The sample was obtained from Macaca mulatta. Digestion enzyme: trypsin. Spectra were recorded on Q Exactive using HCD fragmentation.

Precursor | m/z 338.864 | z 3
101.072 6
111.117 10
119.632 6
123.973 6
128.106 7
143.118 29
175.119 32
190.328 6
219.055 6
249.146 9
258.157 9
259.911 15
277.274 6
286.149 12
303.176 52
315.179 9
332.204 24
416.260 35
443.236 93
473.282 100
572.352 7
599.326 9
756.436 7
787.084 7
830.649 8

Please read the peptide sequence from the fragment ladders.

In neutral form, the 3+ precursor at m/z 338.864 has a mass of 1013.570 Da.

y series, C-terminal residue first, counted from water plus a proton (19.018):
y1 175.119: +156.101 = R
y2 303.176: +128.057 = Q
y3 416.260: +113.084 = L/I
y4 473.282: +57.022 = G
y5 572.352: +99.070 = V
MH+ - last y ion: 442.23 = a gap, not read here

From a start of one proton (1.007), the b ions read from the N-terminal end:
b2 258.157: +257.150 = maybe E + K, or R + T; order not shown
b3 315.179: +57.022 = G
b4 443.236: +128.057 = Q
b 599.326: +156.090 = maybe R, or G + V; order not shown
The whole peptide (MH+ - H2O) lies 397.24 above the last b ion, matching a gap, not read here

Putting the steps together: [gap 257.150]GQVGLQR. This is not a full sequence. L is written for L/I.

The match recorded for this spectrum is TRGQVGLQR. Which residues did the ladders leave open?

257.150: TR, 257.149 by calculation
Its calculated mass is 1013.573 Da, and the precursor gives 1013.570.

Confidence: 0.99
Fragment matches: 101.07 imm(Q), 175.12 y1, 258.16 b2, 286.15 y2-17, 303.18 y2, 315.18 b3, 416.26 y3, 443.24 b4, 473.28 y4, 572.35 y5, 599.33 b6